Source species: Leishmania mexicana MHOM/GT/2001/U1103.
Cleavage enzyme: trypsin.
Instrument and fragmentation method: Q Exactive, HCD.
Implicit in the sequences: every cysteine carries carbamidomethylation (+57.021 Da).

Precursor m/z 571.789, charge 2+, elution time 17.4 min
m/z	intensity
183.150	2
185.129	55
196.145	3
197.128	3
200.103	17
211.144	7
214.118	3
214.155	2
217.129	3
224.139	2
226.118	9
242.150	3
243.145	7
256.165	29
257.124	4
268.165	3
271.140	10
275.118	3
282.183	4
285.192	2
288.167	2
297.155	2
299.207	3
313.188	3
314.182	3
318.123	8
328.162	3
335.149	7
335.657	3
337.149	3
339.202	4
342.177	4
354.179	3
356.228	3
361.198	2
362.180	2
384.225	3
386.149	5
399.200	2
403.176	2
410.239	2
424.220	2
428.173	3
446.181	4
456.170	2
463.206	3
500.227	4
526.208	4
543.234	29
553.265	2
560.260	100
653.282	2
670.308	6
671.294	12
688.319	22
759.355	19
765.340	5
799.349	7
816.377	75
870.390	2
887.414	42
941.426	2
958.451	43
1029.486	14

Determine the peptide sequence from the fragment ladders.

Given a precursor m/z of 571.789 and a charge of 2+, the neutral mass equals 1141.563 Da.

Reading the y ions from the C-terminus, with water plus a proton (19.018) as the start:
y2 335.149: +316.131 = a gap (could be C(+57.02) + R, in either order)
y3 463.206: +128.057 = Q
y4 560.260: +97.054 = P
y5 688.319: +128.059 = Q
y6 759.355: +71.036 = A
y7 816.377: +57.022 = G
y8 887.414: +71.037 = A
y9 958.451: +71.037 = A
y10 1029.486: +71.035 = A
Gap from the last y ion to MH+: 113.08 = L/I

Starting from a proton (1.007), the b series reads from the N-terminus:
b2 185.129: +184.122 = a gap (could be A + L/I, in either order)
b3 256.165: +71.036 = A
b 384.225: +128.060 = a gap (could be Q, or A + G, in either order)

Together the steps give LAAAGAQPQ(316.131 Da), with each open stretch written as its mass. L = Leu or Ile.

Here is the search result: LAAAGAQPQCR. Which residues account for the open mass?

The gap of 316.131 is C[Carbamidomethyl]R, calculated 316.132.
Whole peptide: calculated 1141.566 Da, measured 1141.563.

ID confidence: 0.99
Peaks accounted for: b2 at 185.129 | internal AQ at 200.103 | internal AAA at 214.118 | internal QP at 226.118 | b3 at 256.165 | internal GAQ at 257.124 | internal AAAG at 271.140 | internal AQP at 297.155 | y2-NH3 at 318.123 | internal AGAQ at 328.162 | y2 at 335.149 | internal QPQ at 354.179 | a5 at 356.228 | b5 at 384.225 | internal PQC at 386.149 | y3-NH3 at 446.181 | y3 at 463.206 | y4-NH3 at 543.234 | y4 at 560.260 | y5-NH3 at 671.294 | y5 at 688.319 | y6 at 759.355 | y7-NH3 at 799.349 | y7 at 816.377 | y8-NH3 at 870.390 | y8 at 887.414 | y9-NH3 at 941.426 | y9 at 958.451 | y10 at 1029.486